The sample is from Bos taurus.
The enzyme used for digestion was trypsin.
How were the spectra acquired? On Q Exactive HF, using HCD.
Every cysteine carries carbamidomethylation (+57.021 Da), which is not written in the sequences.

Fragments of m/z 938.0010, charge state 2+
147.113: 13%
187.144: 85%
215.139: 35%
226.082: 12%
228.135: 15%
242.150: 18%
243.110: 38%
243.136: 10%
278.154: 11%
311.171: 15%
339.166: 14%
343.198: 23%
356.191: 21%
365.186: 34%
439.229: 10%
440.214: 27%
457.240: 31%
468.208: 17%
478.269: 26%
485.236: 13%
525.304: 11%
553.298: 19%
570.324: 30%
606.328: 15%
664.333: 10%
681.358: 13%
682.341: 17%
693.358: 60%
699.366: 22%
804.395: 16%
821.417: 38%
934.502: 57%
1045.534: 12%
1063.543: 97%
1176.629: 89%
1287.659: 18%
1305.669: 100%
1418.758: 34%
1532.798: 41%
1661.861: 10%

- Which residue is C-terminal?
  K, that is, lysine.

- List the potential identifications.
  TLQNLEIELQSQLSMK
Confidence in the match: 99%
Alternatives: -

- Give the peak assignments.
  147.113 -> y1, 187.144 -> a2, 215.139 -> b2, 228.135 -> NL internal, 242.150 -> LQ internal, 243.110 -> QN internal, 243.136 -> LE internal, 278.154 -> y2, 343.198 -> b3, 356.191 -> LQN internal, 365.186 -> y3, 439.229 -> b4-H2O, 440.214 -> b4-NH3, 457.240 -> b4, 478.269 -> y4, 485.236 -> QNLE internal, 553.298 -> b5-NH3, 570.324 -> b5, 606.328 -> y5, 681.358 -> b6-H2O, 682.341 -> b6-NH3, 693.358 -> y6, 699.366 -> b6, 804.395 -> y7-NH3, 821.417 -> y7, 934.502 -> y8, 1045.534 -> y9-H2O, 1063.543 -> y9, 1176.629 -> y10, 1287.659 -> y11-H2O, 1305.669 -> y11, 1418.758 -> y12, 1532.798 -> y13

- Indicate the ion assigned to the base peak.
  The signal at m/z 1305.669 is annotated y11: the last 11 residues (EIELQSQLSMK), charge 1+.

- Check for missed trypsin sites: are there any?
  There are none.

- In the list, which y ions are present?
  y1, y2, y3, y4, y5, y6, y7, y8, y9, y10, y11, y12 and y13.

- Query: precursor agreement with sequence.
  We calculate m/z 937.9982, so the error is +2.9 ppm.